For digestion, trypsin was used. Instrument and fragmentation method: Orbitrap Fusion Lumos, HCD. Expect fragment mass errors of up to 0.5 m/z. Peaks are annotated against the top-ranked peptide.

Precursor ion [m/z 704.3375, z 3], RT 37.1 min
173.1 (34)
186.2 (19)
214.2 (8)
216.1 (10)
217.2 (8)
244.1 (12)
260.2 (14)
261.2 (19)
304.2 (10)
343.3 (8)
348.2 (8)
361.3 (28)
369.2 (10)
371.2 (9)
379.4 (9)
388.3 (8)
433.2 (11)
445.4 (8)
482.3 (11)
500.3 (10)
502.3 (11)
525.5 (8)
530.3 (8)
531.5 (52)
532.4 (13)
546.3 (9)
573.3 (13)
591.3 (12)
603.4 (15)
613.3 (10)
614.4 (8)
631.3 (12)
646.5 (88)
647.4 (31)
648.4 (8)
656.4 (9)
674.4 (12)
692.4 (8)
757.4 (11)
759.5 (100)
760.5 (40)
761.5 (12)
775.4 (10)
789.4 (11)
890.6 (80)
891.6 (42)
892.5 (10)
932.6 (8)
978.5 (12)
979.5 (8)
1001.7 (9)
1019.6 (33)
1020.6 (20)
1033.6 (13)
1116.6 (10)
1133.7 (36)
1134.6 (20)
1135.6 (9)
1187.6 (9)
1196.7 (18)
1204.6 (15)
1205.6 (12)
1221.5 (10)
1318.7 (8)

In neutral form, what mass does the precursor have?
Computed: 2109.991 Da. Method: (m/z − 1.00728) × 3.

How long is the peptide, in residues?
The peptide is 20 residues long.

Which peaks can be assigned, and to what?
173.1 is b2, 260.2 is y2, 304.2 is b3, 343.3 is y3-H2O, 361.3 is y3, 433.2 is b4, 502.3 is b5-H2O, 531.5 is y5, 532.4 is y5 M+1, 573.3 is b6-H2O, 591.3 is b6, 646.5 is y6, 647.4 is y6 M+1, 674.4 is b7-H2O, 692.4 is b7, 759.5 is y7, 760.5 is y7 M+1, 775.4 is b8-H2O, 890.6 is y8, 891.6 is y8 M+1, 978.5 is b10, 979.5 is b10 M+1, 1001.7 is y9-H2O, 1019.6 is y9, 1020.6 is y9 M+1, 1116.6 is y10-NH3, 1133.7 is y10, 1134.6 is y10 M+1, 1187.6 is y11-NH3, 1204.6 is y11, 1205.6 is y11 M+1, 1221.5 is b12, 1318.7 is y12

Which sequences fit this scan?
- TAMESATTNANEMIDGLTLK | 99%

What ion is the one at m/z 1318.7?
Ion y12 is the peak at m/z 1318.7: the last 12 residues (NANEMIDGLTLK), charge 1+.

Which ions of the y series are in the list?
y2, y3, y5, y6, y7, y8, y9, y10, y11 and y12.

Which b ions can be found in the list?
b2, b3, b4, b6, b7, b10 and b12.

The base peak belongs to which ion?
The peak at m/z 759.5 is the ion y7, which here means the last 7 residues (IDGLTLK), charge 1+.